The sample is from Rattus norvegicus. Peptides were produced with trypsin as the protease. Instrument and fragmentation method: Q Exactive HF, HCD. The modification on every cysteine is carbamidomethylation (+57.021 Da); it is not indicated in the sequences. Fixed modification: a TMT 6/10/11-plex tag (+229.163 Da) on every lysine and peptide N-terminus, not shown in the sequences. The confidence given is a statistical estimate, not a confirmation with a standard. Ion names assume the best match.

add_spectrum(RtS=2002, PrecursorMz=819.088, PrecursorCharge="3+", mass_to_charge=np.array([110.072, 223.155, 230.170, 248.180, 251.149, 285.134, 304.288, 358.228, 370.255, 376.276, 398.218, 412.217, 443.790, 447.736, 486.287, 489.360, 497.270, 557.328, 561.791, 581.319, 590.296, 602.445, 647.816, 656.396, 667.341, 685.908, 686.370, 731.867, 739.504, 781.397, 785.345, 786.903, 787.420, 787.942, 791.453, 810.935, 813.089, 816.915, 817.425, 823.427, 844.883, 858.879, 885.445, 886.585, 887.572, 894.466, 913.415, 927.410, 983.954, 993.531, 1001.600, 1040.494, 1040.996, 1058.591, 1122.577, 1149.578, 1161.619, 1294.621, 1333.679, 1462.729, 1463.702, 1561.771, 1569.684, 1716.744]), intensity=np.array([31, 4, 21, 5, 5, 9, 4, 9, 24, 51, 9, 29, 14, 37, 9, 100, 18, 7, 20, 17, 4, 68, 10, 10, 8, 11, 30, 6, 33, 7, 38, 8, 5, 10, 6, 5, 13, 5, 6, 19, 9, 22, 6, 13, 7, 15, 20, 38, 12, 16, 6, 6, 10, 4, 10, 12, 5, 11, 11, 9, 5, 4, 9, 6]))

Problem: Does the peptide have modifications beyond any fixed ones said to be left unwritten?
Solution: None to report.

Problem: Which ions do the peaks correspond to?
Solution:
- 376.276: y1
- 489.360: y2
- 602.445: y3
- 739.504: y4
- 370.255: y4 2+
- 443.790: y5 2+
- 1001.600: y6
- 581.319: y7 2+
- 1333.679: y9
- 667.341: y9 2+
- 1462.729: y10
- 731.867: y10 2+
- 781.397: y11 2+
- 816.915: y12 2+
- 885.445: y13 2+
- 358.228: b1
- 486.287: b2
- 557.328: b3
- 686.370: b4
- 823.427: b5
- 412.217: b5 2+
- 894.466: b6
- 447.736: b6 2+
- 993.531: b7
- 497.270: b7 2+
- 1122.577: b8
- 561.791: b8 2+
- 590.296: b9 2+
- 1294.621: b10
- 647.816: b10 2+
- 1569.684: b12
- 785.345: b12 2+
- 1716.744: b13
- 858.879: b13 2+
- 927.410: b14 2+
- 983.954: b15 2+
- 1040.494: b16 2+
- 1040.996: y16-NH3 2+
- 813.089: p-H2O 3+
- 223.155: internal-HI-CO
- 251.149: internal-HI
- 285.134: internal-FH
- 398.218: internal-FHI
- 110.072: imm(H)
- 230.170: whole tag

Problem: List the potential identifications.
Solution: QQAEHAVEGDCDFHILK, probability 99%

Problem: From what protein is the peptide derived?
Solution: Alpha-2-HS-glycoprotein (Ahsg, P24090), residues 104 to 120.

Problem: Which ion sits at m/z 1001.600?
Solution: m/z 1001.600 represents y6, namely the last 6 residues (DFHILK), charge 1+.

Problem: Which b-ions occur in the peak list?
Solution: b1, b2, b3, b4, b5, b6, b7, b8, b9, b10, b12, b13, b14, b15 and b16.

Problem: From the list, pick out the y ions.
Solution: y1, y2, y3, y4, y5, y6, y7, y9, y10, y11, y12 and y13.